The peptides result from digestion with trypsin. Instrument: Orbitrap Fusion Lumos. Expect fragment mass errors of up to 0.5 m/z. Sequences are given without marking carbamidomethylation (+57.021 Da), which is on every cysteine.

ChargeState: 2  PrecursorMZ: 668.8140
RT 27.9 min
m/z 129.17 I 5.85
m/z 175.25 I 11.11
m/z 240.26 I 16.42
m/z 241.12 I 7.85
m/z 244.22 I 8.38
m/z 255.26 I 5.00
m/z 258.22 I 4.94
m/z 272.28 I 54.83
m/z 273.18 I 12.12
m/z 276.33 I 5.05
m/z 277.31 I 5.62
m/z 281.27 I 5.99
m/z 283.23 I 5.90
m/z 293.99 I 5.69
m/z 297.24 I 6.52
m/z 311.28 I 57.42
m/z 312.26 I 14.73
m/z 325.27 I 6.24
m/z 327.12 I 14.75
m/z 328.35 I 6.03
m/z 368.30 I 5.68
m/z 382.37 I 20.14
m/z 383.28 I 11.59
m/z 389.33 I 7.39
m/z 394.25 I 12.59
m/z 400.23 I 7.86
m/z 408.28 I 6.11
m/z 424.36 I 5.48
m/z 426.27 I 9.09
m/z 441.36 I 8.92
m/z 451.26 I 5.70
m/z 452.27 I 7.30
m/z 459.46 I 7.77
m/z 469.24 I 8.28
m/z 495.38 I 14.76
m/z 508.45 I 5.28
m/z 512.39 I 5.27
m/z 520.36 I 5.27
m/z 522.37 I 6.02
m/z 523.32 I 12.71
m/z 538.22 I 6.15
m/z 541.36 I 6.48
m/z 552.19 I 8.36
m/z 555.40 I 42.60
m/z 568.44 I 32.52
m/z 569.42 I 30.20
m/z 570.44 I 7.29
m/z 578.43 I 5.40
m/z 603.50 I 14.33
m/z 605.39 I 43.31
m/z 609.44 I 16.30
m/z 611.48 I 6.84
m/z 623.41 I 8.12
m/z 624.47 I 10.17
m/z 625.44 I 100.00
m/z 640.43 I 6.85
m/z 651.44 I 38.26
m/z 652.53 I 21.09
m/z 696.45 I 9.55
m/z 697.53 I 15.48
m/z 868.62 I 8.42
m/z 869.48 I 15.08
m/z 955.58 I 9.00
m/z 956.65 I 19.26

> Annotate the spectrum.
175.25 y1 +R; 272.28 y2 +P; 400.23 y3 +Q; 568.44 y5 +PA; 696.45 y6 +Q; 868.62 y8 +GD; 955.58 y9 +S; 240.26 b2 +(pyro)-QQ; 311.28 b3 +A; 469.24 b5 +AS; 255.26 y2-NH3; 451.26 b5-H2O; 452.27 b5-NH3; 508.45 b6-H2O; 623.41 b7-H2O; 283.23 a3; 441.36 a5; 382.37 b4 or y3-H2O

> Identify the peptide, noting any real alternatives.
- (pyro)-QQAASGDQPAQPR, probability 99%

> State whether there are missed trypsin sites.
No site was missed.

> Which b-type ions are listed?
b2, b3 and b5.

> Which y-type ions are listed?
y1, y2, y3, y5, y6, y8 and y9.